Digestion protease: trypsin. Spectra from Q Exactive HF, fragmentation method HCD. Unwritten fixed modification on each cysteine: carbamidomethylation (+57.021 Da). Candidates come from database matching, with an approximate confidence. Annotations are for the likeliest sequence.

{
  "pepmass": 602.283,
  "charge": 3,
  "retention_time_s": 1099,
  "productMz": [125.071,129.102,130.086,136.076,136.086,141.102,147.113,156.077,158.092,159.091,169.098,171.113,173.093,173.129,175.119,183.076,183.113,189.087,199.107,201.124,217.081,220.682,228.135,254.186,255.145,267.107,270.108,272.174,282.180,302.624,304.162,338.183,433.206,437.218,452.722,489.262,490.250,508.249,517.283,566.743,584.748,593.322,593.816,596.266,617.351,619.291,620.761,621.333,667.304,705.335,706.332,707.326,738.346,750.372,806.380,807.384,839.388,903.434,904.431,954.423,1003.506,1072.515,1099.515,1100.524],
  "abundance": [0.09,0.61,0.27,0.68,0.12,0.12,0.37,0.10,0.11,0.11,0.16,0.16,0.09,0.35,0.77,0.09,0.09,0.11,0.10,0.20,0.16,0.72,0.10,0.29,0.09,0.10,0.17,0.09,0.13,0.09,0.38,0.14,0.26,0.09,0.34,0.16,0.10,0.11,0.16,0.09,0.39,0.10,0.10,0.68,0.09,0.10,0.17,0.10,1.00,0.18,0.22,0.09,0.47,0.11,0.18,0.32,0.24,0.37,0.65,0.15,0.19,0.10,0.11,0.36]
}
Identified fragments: {"175.119": "y1+", "304.162": "y2+", "433.206": "y3+", "596.266": "y4+", "667.304": "y5+", "738.346": "y6+", "839.388": "y7+", "954.423": "y8+", "171.113": "b1+", "437.218": "b3+", "508.249": "b4+", "621.333": "b5+", "750.372": "b6+", "158.092": "y1-NH3+", "490.250": "b4-H2O+", "136.076": "imm Y"}
Peptide: (ac)-KHEAIETDTAAYEER
ID confidence: 75%